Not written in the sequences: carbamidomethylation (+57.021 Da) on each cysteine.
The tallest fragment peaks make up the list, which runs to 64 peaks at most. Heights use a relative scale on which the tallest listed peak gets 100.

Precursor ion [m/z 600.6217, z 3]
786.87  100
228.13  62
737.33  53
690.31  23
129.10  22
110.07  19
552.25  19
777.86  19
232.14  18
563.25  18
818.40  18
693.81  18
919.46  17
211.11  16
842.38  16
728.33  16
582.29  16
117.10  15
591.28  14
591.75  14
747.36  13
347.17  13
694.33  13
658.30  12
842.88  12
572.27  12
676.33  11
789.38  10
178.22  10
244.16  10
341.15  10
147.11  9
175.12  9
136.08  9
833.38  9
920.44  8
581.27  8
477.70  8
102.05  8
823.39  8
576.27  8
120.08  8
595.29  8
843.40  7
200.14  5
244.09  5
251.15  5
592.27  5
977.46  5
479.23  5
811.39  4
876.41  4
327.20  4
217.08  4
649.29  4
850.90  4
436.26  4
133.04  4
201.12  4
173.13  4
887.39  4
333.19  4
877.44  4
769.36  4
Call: VQVSAGDSHTAALTDDGR
Match probability: 99%
Close rivals: none
Modifications: none
Molecular formula: C72H118N24O30
Calculated monoisotopic mass: 1798.8446 Da
Explained intensity: 60%
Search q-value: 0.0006
Stretches of unproven order: G6-D7, S8-H9, T14-D15
What each peak is: 110.07 -> imm. H, 175.12 -> y1, 200.14 -> a2, 211.11 -> b2-NH3, 217.08 -> int TD, 228.13 -> b2, 232.14 -> y2, 244.09 -> int AGD, 327.20 -> b3, 347.17 -> y3, 563.25 -> y5, 572.27 -> y11++, 649.29 -> y13-H2O++, 658.30 -> y13++, 676.33 -> y6, 693.81 -> y14++, 728.33 -> y15-H2O++, 737.33 -> y15++, 747.36 -> y7, 777.86 -> y16-H2O++, 786.87 -> y16++, 818.40 -> y8, 842.38 -> y17-NH3++, 842.88 -> y17-NH3++ iso1, 850.90 -> y17++, 919.46 -> y9

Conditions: The sample: run type: standard; material: synthetic tryptic peptide pool. Acquisition details: instrument Orbitrap Fusion ETD, fragmentation HCD. No biological sample was used; the peptides were synthesised.